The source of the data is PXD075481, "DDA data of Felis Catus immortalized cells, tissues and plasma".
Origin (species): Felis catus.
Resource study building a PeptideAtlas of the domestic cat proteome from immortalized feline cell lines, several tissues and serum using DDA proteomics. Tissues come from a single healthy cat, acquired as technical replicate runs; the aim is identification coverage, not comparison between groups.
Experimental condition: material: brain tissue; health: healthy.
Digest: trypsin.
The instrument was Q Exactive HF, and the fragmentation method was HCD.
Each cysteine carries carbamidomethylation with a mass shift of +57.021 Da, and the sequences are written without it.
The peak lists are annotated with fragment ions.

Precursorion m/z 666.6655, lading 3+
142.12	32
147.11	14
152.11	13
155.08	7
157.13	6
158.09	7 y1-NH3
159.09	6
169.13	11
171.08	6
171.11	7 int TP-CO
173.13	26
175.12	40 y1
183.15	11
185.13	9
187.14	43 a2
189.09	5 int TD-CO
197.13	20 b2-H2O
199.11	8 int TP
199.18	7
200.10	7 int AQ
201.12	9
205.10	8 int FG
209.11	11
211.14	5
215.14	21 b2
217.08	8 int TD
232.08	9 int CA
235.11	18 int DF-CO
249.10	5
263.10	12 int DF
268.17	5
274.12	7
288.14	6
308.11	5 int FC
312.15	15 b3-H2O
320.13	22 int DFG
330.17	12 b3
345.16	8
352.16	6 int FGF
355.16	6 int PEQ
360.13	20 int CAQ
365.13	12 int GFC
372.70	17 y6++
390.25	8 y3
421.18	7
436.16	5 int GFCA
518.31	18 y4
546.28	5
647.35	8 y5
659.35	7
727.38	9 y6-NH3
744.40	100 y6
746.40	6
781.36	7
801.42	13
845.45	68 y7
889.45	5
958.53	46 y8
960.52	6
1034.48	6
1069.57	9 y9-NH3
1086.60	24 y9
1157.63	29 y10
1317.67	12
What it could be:
1. LTDFGFCAQITPEQSKR | 99%
Modified residues: only the fixed ones | Elemental formula: C87H136N24O28S | Calculated mass: 1996.9677 Da | Matched intensity: 70% | Bonds covered: 11 of 16 | Stretches of unproven order: L1-T2, F4-C7, S15-K16